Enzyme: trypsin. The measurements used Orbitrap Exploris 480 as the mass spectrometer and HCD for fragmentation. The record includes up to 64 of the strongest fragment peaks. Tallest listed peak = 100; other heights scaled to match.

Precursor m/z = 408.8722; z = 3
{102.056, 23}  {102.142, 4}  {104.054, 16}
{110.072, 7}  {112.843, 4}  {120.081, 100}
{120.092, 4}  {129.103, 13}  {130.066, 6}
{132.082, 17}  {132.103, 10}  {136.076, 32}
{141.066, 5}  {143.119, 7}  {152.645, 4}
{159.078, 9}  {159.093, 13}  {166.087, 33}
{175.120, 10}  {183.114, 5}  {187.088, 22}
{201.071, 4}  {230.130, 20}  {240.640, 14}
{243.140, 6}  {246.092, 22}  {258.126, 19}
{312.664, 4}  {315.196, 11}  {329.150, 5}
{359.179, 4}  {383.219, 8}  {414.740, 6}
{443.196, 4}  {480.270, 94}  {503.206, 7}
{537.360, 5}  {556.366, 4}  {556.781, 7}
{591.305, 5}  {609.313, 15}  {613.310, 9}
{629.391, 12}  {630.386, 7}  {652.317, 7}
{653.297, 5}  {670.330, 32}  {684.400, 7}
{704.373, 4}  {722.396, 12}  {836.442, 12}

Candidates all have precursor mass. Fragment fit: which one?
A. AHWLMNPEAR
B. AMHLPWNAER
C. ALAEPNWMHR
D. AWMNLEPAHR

(D)
The matched b and y ions number 1 for A, 1 for B, 1 for C and 9 for D.

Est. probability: 0.99
Peak labels: 175.120 [y1]; 383.219 [y3]; 480.270 [y4]; 240.640 [y4++]; 609.313 [y5]; 722.396 [y6]; 836.442 [y7]; 258.126 [b2]; 503.206 [b4]; 591.305 [y5-H2O]; 230.130 [a2]; 359.179 [int. MNL]; 102.056 [immonium E]; 104.054 [immonium M]; 110.072 [immonium H]; 159.093 [immonium W]